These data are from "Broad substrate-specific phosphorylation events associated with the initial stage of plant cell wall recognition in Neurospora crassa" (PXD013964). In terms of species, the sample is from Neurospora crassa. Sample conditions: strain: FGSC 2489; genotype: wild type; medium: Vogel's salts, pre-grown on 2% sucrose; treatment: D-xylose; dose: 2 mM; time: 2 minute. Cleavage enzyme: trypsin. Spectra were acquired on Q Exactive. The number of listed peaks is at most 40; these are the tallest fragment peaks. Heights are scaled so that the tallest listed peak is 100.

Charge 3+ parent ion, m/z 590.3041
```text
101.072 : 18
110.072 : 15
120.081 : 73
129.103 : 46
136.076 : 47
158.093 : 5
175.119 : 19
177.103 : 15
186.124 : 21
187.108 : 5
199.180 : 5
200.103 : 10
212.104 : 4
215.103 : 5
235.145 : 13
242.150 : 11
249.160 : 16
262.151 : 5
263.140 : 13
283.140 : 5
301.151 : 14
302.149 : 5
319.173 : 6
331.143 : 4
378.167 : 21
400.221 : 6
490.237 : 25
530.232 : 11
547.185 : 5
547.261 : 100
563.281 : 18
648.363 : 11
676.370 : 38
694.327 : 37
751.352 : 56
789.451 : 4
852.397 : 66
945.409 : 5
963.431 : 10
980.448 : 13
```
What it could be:
1. GKDVYIIQTGFGGNGSR	confident, 99%
Chemical formula: C77H121N23O25; Bonds covered: 14 of 16; Precursor neutral mass: 1767.890 Da
Explained peaks:
```text
101.072 : 18 imm. Q
110.072 : 15 unassigned
120.081 : 73 imm. F
129.103 : 46 unassigned
136.076 : 47 imm. Y
158.093 : 5 y1-NH3
175.119 : 19 y1
177.103 : 15 unassigned
186.124 : 21 b2
187.108 : 5 int. DV-CO
199.180 : 5 unassigned
200.103 : 10 unassigned
212.104 : 4 unassigned
215.103 : 5 int. DV
235.145 : 13 int. VY-CO
242.150 : 11 int. IQ
249.160 : 16 unassigned
262.151 : 5 y2
263.140 : 13 int. VY
283.140 : 5 b3-H2O
301.151 : 14 b3
302.149 : 5 y3-NH3
319.173 : 6 y3
331.143 : 4 unassigned
378.167 : 21 int. DVY
400.221 : 6 b4
490.237 : 25 y5
530.232 : 11 y6-NH3
547.185 : 5 unassigned
547.261 : 100 y6
563.281 : 18 b5
648.363 : 11 unassigned
676.370 : 38 b6
694.327 : 37 y7
751.352 : 56 y8
789.451 : 4 b7
852.397 : 66 y9
945.409 : 5 unassigned
963.431 : 10 y10-NH3
980.448 : 13 y10
```